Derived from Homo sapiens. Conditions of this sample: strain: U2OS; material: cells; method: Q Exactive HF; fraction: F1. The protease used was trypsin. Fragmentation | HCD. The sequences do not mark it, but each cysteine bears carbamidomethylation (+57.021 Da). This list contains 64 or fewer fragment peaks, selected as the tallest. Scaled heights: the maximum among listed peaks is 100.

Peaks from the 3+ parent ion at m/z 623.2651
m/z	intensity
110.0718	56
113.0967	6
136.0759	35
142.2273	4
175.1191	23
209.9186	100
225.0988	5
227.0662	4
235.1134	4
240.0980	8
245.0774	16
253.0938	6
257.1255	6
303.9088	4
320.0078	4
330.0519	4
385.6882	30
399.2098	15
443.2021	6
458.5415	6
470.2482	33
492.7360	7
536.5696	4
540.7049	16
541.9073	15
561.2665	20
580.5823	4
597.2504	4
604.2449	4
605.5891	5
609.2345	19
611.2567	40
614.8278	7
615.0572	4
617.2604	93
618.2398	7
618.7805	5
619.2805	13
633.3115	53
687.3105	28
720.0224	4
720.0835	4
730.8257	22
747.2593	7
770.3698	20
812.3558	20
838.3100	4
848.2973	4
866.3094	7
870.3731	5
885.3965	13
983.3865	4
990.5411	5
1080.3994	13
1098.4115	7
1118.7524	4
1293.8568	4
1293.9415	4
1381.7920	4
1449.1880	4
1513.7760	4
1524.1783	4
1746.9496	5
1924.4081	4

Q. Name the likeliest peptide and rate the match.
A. EDYSHDHVDHYASHR
Reliability: 0.99
Competing matches: nothing close

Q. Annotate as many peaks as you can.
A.
110.0718  immonium H
136.0759  immonium Y
175.1191  y1
225.0988  int SH
227.0662  b2-H2O
245.0774  b2
253.0938  int HD
385.6882  y6(2+)
399.2098  y3
443.2021  y7(2+)
470.2482  y4
492.7360  y8(2+)
540.7049  b9-H2O(2+)
541.9073  y13(3+)
561.2665  y9(2+)
609.2345  b10-H2O(2+)
617.2604  prec-H2O(3+)
618.2398  b10(2+)
618.7805  y10(2+)
633.3115  y5
687.3105  y11(2+)
730.8257  y12(2+)
747.2593  b6
770.3698  y6
812.3558  y13(2+)
866.3094  b7-H2O
885.3965  y7
983.3865  b8
1080.3994  b9-H2O
1098.4115  b9